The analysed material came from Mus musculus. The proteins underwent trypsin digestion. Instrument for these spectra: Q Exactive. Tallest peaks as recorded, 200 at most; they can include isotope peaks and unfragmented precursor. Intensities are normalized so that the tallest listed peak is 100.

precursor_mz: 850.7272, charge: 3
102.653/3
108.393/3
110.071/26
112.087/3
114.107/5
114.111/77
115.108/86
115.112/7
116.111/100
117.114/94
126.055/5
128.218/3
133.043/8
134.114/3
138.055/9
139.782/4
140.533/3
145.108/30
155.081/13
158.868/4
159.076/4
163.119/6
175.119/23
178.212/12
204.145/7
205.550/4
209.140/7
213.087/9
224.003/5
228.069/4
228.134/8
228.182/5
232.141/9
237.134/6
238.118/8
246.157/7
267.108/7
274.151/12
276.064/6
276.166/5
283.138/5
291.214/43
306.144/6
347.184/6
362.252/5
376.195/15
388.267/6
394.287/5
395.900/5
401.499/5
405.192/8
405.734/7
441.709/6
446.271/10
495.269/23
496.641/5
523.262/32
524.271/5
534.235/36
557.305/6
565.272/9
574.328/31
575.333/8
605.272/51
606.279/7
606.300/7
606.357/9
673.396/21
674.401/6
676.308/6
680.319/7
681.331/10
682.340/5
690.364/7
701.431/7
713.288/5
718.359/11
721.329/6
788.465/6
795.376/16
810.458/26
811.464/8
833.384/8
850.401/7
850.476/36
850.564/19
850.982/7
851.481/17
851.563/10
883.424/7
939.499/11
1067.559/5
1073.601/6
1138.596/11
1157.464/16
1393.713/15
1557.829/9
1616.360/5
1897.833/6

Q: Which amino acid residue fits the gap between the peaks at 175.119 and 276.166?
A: Here the gap is 101.047, a match for threonine (T) with its residue mass of 101.048.

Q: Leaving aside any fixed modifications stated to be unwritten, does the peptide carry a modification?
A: Yes, the following: an iTRAQ 4-plex tag on the N-terminus and carbamidomethylation on C9.

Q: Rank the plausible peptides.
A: [iTRAQ4plex]-SSGFTGNSC[Carbamidomethyl]DPGTAQEHVQAVTR (0.99)

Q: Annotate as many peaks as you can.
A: Imm-H at 110.071 | Imm-R-NH3 at 112.087 | reporter at 114.107 | reporter at 114.111 | reporter at 115.108 | reporter at 115.112 | reporter at 116.111 | reporter at 117.114 | Imm-C(cam) at 133.043 | tag ion at 145.108 | y1 at 175.119 | a1 at 204.145 | b1 at 232.141 | y2 at 276.166 | internal GFT at 306.144 | b3 at 376.195 | y7++ at 405.734 | y4 at 446.271 | a4 at 495.269 | b4 at 523.262 | y5-NH3 at 557.305 | y5 at 574.328 | y5 iso1 at 575.333 | b5-H2O at 606.300 | y6 at 673.396 | y6 iso1 at 674.401 | b6 at 681.331 | b6 iso1 at 682.340 | b7 at 795.376 | y7 at 810.458 | y7 iso1 at 811.464 | y8 at 939.499 | y9 at 1067.559 | y10 at 1138.596 | b10 at 1157.464 | y13 at 1393.713